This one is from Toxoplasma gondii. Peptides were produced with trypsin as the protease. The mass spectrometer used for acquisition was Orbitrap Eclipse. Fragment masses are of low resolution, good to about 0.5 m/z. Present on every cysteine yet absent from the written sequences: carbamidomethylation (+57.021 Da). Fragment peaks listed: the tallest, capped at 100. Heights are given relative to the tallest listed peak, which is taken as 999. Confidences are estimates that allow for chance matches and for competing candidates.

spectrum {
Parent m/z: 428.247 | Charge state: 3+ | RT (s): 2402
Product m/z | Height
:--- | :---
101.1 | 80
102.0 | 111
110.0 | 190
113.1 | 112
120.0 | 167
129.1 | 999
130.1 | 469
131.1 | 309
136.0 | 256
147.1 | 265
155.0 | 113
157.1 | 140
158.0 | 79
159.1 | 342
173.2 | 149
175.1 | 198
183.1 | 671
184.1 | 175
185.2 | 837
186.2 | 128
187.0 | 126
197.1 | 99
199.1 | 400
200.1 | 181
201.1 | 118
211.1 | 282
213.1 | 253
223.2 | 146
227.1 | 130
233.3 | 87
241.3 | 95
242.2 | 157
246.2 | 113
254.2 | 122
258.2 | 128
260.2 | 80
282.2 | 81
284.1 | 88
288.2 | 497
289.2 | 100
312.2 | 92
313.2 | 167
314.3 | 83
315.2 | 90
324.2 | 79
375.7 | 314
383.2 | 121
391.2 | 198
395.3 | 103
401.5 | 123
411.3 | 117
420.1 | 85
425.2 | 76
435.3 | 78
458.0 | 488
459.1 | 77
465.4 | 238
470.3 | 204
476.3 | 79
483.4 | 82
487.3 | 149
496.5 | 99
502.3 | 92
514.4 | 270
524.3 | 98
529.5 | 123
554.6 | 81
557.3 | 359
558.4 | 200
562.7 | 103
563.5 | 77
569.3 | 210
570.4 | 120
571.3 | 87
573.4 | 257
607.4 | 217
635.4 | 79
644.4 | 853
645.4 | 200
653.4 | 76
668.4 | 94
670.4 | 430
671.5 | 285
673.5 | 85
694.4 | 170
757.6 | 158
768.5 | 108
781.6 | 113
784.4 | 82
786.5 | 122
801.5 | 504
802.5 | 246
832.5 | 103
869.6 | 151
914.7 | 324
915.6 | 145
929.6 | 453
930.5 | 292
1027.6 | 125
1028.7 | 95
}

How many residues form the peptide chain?
A total of 12 residues.

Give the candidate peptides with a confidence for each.
ASPLLSARPGWK
Reliability: confident

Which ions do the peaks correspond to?
| m/z | ion |
|---|---|
| 129.1 | y1-H2O |
| 801.5 | y7 |
| 458.0 | y8++ |
| 914.7 | y8 |
| 375.7 | y10+++ |
| 514.4 | y9++ |
| 147.1 | y1 |
| 802.5 | y7 iso1 |
| 569.3 | b6 |
| 470.3 | y4-NH3 |
| 487.3 | y4 |
| 915.6 | y8 iso1 |
| 1027.6 | y9 |
| 401.5 | y7++ |
| 1028.7 | y9 iso1 |
| 315.2 | y2-H2O |

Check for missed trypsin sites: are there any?
Missed sites: 0.